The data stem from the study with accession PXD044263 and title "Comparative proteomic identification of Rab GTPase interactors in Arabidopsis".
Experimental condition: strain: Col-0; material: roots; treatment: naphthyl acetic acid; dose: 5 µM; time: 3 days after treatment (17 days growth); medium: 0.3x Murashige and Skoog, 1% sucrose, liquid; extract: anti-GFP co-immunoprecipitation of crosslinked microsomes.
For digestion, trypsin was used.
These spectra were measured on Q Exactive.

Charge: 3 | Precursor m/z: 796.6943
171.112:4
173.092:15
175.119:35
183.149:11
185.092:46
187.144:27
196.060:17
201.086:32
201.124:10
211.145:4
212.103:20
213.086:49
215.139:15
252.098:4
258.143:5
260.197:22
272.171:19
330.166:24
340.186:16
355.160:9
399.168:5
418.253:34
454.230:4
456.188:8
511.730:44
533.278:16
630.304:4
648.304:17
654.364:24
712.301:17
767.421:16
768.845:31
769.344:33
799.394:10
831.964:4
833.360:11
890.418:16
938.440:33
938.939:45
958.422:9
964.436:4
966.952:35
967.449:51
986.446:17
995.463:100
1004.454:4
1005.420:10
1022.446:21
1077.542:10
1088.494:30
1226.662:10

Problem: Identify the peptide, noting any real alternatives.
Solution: DPWGGPLEINTADSATDDDRSR
Confidence: very strong, 99%

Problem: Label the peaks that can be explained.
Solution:
- y1, 175.119
- y3, 418.253
- y4, 533.278
- y5, 648.304
- y9, 1022.446
- y9++, 511.730
- y13++, 712.301
- y14++, 768.845
- y15++, 833.360
- y17++, 938.440
- y18++, 966.952
- y19++, 995.463
- y20++, 1088.494
- b2, 213.086
- b3, 399.168
- b4, 456.188
- y5-H2O, 630.304
- y9-H2O, 1004.454
- y9-NH3, 1005.420
- y18-NH3++, 958.422
- y19-H2O++, 986.446
- a2, 185.092
- internal TA, 173.092
- internal PL-CO, 183.149
- internal PL, 211.145
- internal GGP, 212.103
- internal PLE, 340.186
- y14++ M+1, 769.344
- y17++ M+1, 938.939
- y18++ M+1, 967.449

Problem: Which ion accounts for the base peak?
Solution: m/z 995.463 corresponds to y19++, i.e. the last 19 residues (GGPLEINTADSATDDDRSR), charge 2+.